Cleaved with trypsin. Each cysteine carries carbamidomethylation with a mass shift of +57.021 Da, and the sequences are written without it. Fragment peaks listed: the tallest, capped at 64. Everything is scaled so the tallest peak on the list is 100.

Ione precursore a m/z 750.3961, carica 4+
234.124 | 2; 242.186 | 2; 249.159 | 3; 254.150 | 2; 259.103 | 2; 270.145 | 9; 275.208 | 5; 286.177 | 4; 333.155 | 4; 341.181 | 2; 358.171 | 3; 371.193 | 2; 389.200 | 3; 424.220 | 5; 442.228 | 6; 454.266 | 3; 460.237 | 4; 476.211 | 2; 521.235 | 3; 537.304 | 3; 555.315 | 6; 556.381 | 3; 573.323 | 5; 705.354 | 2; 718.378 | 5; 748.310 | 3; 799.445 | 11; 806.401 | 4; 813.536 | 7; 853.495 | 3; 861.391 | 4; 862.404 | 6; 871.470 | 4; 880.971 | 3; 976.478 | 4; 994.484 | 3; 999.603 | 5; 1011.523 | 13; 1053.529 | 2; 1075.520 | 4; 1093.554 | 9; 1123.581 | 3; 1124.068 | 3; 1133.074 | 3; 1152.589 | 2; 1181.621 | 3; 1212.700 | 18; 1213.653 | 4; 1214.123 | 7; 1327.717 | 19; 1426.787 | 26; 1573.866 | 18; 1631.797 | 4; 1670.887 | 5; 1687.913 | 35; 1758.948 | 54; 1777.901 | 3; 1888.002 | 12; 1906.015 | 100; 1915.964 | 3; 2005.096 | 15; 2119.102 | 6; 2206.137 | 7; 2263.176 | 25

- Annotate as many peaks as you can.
  - 242.186: int(LK)
- 259.103: int(GSN)
- 270.145: b3-H2O
- 275.208: y2
- 286.177: int(TAL)
- 333.155: int(FAN)
- 358.171: int(GSNV)
- 371.193: b4-H2O
- 389.200: b4
- 442.228: b5-H2O
- 460.237: b5
- 476.211: int(NFVD)
- 555.315: b6-H2O
- 556.381: y5
- 573.323: b6
- 718.378: b7-H2O
- 813.536: y7
- 871.470: y16-NH3²⁺
- 976.478: b10-H2O
- 994.484: b10
- 999.603: y9
- 1093.554: b11
- 1123.581: y21-NH3²⁺
- 1212.700: y11
- 1327.717: y12
- 1426.787: y13
- 1573.866: y14
- 1670.887: y15-NH3
- 1687.913: y15
- 1758.948: y16
- 1888.002: y17-H2O
- 1906.015: y17
- 2005.096: y18
- 2119.102: y19
- 2206.137: y20
- 2263.176: y21

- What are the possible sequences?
  #1 TSVTALYGSNVFANFVDNVADRTPALKK	0.99

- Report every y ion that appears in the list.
  y2, y5, y7, y9, y11, y12, y13, y14, y15, y16, y17, y18, y19, y20 and y21.

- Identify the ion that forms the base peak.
  For m/z 1906.015, the assignment is y17: the last 17 residues (FANFVDNVADRTPALKK), charge 1+.